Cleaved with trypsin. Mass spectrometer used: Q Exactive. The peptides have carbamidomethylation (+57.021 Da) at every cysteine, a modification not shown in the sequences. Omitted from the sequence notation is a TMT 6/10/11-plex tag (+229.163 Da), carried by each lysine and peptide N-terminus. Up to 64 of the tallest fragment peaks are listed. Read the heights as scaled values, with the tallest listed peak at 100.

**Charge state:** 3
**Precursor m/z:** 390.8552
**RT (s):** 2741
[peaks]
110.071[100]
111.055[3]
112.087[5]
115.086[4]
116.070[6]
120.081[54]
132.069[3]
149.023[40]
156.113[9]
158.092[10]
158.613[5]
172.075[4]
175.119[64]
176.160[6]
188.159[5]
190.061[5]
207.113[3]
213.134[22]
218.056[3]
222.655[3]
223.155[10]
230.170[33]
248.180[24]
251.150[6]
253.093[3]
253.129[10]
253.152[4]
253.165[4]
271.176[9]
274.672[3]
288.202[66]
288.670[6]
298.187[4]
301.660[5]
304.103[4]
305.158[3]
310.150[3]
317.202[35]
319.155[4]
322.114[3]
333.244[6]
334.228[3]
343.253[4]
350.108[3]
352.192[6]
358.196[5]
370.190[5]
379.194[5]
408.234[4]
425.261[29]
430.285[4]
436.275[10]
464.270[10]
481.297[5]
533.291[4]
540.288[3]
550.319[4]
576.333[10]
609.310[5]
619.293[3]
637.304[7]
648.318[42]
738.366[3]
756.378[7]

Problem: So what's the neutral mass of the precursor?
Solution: The calculation (m/z − 1.00728) × 3 returns 1169.544 Da.

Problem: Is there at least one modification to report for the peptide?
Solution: Modified: yes (phosphorylation on S3).

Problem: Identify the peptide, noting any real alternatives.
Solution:
1. SFS[Phospho]DHIR (almost certain, 99%)

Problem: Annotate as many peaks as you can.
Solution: 110.071 immonium H; 288.202 y2; 175.119 y1; 120.081 immonium F; 648.318 b4-H3PO4; 317.202 b1; 230.170 whole tag; 425.261 y3; 213.134 y3^2; 464.270 b2; 223.155 int(HI-CO); 158.092 y1-NH3; 436.275 a2; 271.176 y2-NH3; 756.378 y6-H3PO4; 251.150 int(HI); 609.310 y5-H3PO4; 112.087 immonium R-NH3; 358.196 p-H3PO4^3; 408.234 y3-NH3; 533.291 b3-H3PO4; 305.158 y5-H3PO4^2; 540.288 y4; 253.093 int(DH)